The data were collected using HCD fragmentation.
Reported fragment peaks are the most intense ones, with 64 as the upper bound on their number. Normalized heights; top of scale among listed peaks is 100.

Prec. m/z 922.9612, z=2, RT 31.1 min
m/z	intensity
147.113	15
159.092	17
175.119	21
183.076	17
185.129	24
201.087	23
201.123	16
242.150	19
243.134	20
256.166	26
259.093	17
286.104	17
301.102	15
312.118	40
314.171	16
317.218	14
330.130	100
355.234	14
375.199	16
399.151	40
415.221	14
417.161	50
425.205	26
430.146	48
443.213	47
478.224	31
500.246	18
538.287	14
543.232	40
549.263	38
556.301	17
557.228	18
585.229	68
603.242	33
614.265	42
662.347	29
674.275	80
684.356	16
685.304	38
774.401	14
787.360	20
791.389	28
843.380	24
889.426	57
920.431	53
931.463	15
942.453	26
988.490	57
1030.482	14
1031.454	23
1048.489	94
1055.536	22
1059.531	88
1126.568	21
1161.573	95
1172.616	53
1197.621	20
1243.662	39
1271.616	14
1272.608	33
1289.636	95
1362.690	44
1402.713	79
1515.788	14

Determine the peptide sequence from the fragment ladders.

Converting the precursor at m/z 922.9612 (2+) to neutral mass gives 1843.908 Da.

Beginning at water plus a proton (19.018), read the y ions from the C-terminus:
y1 175.119: +156.101 = R
y ion 478.224: +303.105 = a gap of unknown composition
y ion 549.263: +71.039 = A
y ion 662.347: +113.084 = L/I
y ion 791.389: +129.042 = E
y ion 920.431: +129.042 = E
y ion 1048.489: +128.058 = Q
y ion 1161.573: +113.084 = L/I
y ion 1289.636: +128.063 = Q
y ion 1402.713: +113.077 = L/I
y ion 1515.788: +113.075 = L/I
Subtract the last y ion from the whole peptide (MH+): 329.13 = a gap of unknown composition

The b series is read from the N-terminus and starts from a proton (1.007):
b2 201.087: +200.080 = a gap that fits A + E (order open)
b3 330.130: +129.043 = E
b4 443.213: +113.083 = L/I
b5 556.301: +113.088 = L/I
b6 684.356: +128.055 = Q

Result: [200.080 Da]ELLQLQEELA[303.105 Da]R, incomplete where a mass is shown. L is written for L/I.

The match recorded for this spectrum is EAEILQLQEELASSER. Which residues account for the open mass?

200.080 Da is EA, whose residues add up to 200.080.
303.105 Da is SSE, whose residues add up to 303.107.
Whole peptide: calculated 1843.916 Da, measured 1843.908.

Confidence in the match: confident
Fragment matches: y_1 (175.12) | b_2-H2O (183.08) | internal LA (185.13) | b_2 (201.09) | internal LQ (242.15) | internal EI (243.13) | internal EE (259.09) | b_3-H2O (312.12) | internal AEI (314.17) | b_3 (330.13) | internal ILQ (355.23) | a_4 (415.22) | b_4-H2O (425.21) | b_4 (443.21) | y_4 (478.22) | b_5-H2O (538.29) | y_5 (549.26) | b_5 (556.30) | y_6 (662.35) | b_6 (684.36) | y_7 (791.39) | y_8 (920.43) | y_9-H2O (1030.48) | y_9-NH3 (1031.45) | y_9 (1048.49) | y_10 (1161.57) | y_11-H2O (1271.62) | y_11-NH3 (1272.61) | y_11 (1289.64) | y_12 (1402.71) | y_13 (1515.79)